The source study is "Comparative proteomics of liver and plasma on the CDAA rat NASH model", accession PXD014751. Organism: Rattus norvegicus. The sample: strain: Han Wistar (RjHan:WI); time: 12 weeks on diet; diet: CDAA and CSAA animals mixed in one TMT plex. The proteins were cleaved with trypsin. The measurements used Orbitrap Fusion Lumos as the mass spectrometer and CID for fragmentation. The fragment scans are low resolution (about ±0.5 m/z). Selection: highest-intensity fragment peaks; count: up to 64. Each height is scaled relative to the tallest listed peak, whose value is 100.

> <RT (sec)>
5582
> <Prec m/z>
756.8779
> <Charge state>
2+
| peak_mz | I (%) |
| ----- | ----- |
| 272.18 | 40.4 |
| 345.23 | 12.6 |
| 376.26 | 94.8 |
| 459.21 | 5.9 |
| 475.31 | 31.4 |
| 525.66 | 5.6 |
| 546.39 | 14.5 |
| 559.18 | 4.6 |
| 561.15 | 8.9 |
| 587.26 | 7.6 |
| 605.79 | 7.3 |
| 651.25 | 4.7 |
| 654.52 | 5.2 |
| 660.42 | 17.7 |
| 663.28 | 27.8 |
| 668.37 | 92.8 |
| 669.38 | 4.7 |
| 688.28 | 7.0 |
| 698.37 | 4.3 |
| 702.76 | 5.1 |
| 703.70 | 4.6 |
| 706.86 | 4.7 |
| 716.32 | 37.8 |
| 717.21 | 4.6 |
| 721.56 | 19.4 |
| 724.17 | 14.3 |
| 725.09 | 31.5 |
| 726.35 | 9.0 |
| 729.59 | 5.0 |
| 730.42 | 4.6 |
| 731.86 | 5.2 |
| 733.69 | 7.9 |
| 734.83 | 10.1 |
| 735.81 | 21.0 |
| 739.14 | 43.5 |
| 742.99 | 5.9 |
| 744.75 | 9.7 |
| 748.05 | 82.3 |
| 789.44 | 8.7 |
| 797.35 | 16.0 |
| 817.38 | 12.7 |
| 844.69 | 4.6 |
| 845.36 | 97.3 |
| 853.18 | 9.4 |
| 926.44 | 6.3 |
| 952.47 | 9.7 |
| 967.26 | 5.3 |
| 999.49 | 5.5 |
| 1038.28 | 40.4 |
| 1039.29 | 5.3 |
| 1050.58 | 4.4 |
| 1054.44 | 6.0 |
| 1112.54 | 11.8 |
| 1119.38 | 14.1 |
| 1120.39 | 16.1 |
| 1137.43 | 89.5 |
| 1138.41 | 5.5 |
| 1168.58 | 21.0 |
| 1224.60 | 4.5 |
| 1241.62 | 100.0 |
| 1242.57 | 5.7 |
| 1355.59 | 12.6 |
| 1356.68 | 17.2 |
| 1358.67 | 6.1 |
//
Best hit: (tmt)-DNQEEPGLEPR - 99%
Modified residues: a TMT 6/10/11-plex tag on the N-terminus
Elemental formula: C60[13C]4H102N17[15N]O24
Error: -0.4 ppm
Matched intensity: 47%
Cleavages seen: 8 of 10
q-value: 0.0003
Protein match: CAAX prenyl protease (Zmpste24, A6IS04)
Residues: 293-303
Species: Rattus norvegicus
Precursor neutral mass: 1511.741 Da
Residues whose order the peaks leave open: P6-G7, P10-R11
Peaks accounted for: 272.18 -> y2; 668.37 -> y6; 797.35 -> y7; 926.44 -> y8; 1054.44 -> y9; 1168.58 -> y10; 345.23 -> b1; 459.21 -> b2; 587.26 -> b3; 716.32 -> b4; 845.36 -> b5; 999.49 -> b7; 1112.54 -> b8; 1241.62 -> b9; 651.25 -> y6-NH3; 698.37 -> b4-H2O; 1224.60 -> b9-NH3; 559.18 -> a3; 688.28 -> a4; 817.38 -> a5; 748.05 -> precursor-H2O 2+; 669.38 -> y6 M+1; 717.21 -> b4 M+1; 1242.57 -> b9 M+1